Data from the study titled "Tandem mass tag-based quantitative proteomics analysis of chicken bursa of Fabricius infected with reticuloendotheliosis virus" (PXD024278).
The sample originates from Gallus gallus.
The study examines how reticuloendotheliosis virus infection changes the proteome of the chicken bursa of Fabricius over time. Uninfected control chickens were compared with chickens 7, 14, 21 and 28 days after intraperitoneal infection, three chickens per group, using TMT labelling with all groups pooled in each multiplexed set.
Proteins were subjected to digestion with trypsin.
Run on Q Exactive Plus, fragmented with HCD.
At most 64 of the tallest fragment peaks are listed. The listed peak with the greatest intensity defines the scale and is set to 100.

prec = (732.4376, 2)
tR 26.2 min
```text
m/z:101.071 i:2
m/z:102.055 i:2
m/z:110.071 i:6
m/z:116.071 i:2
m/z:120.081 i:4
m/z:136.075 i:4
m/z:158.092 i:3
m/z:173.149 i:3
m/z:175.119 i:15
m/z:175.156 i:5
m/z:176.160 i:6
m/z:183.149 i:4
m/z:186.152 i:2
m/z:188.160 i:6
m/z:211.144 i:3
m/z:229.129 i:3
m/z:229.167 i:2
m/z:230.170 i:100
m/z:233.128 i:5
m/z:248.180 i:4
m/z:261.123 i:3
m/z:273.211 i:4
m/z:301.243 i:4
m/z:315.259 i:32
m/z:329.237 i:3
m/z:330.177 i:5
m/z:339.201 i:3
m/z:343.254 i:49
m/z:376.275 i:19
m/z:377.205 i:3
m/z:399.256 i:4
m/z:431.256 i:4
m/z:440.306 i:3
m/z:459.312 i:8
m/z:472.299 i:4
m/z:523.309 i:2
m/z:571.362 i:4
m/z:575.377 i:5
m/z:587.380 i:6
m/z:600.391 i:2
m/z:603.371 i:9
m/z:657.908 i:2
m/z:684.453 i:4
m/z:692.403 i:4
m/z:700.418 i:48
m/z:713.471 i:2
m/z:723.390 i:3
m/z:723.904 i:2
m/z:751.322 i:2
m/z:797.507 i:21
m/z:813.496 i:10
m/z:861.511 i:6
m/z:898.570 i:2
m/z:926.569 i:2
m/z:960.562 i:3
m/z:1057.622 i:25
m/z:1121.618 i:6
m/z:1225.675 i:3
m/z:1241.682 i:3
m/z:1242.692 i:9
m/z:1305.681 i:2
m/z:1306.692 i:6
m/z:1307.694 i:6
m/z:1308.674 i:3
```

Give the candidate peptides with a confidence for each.
1. (tmt)-LPYPLQM(ox)K(tmt): 99%

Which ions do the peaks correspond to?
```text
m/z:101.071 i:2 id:immonium Q
m/z:102.055 i:2 id:none
m/z:110.071 i:6 id:none
m/z:116.071 i:2 id:none
m/z:120.081 i:4 id:none
m/z:136.075 i:4 id:immonium Y
m/z:158.092 i:3 id:none
m/z:173.149 i:3 id:none
m/z:175.119 i:15 id:none
m/z:175.156 i:5 id:none
m/z:176.160 i:6 id:none
m/z:183.149 i:4 id:none
m/z:186.152 i:2 id:none
m/z:188.160 i:6 id:none
m/z:211.144 i:3 id:none
m/z:229.129 i:3 id:none
m/z:229.167 i:2 id:none
m/z:230.170 i:100 id:whole tag
m/z:233.128 i:5 id:none
m/z:248.180 i:4 id:none
m/z:261.123 i:3 id:none
m/z:273.211 i:4 id:none
m/z:301.243 i:4 id:none
m/z:315.259 i:32 id:a1
m/z:329.237 i:3 id:none
m/z:330.177 i:5 id:none
m/z:339.201 i:3 id:int PLQ
m/z:343.254 i:49 id:b1
m/z:376.275 i:19 id:y1
m/z:377.205 i:3 id:none
m/z:399.256 i:4 id:y5-CH4SO++
m/z:431.256 i:4 id:y5++
m/z:440.306 i:3 id:b2
m/z:459.312 i:8 id:y2-CH4SO
m/z:472.299 i:4 id:none
m/z:523.309 i:2 id:y2
m/z:571.362 i:4 id:none
m/z:575.377 i:5 id:a3
m/z:587.380 i:6 id:none
m/z:600.391 i:2 id:none
m/z:603.371 i:9 id:b3
m/z:657.908 i:2 id:none
m/z:684.453 i:4 id:none
m/z:692.403 i:4 id:none
m/z:700.418 i:48 id:b4
m/z:713.471 i:2 id:none
m/z:723.390 i:3 id:none
m/z:723.904 i:2 id:none
m/z:751.322 i:2 id:none
m/z:797.507 i:21 id:y5-CH4SO
m/z:813.496 i:10 id:b5
m/z:861.511 i:6 id:y5
m/z:898.570 i:2 id:none
m/z:926.569 i:2 id:none
m/z:960.562 i:3 id:none
m/z:1057.622 i:25 id:y7-CH4SO
m/z:1121.618 i:6 id:y7
m/z:1225.675 i:3 id:none
m/z:1241.682 i:3 id:none
m/z:1242.692 i:9 id:none
m/z:1305.681 i:2 id:none
m/z:1306.692 i:6 id:none
m/z:1307.694 i:6 id:none
m/z:1308.674 i:3 id:none
```

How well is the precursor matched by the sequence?
-1.2 ppm, based on a calculated m/z of 732.4385.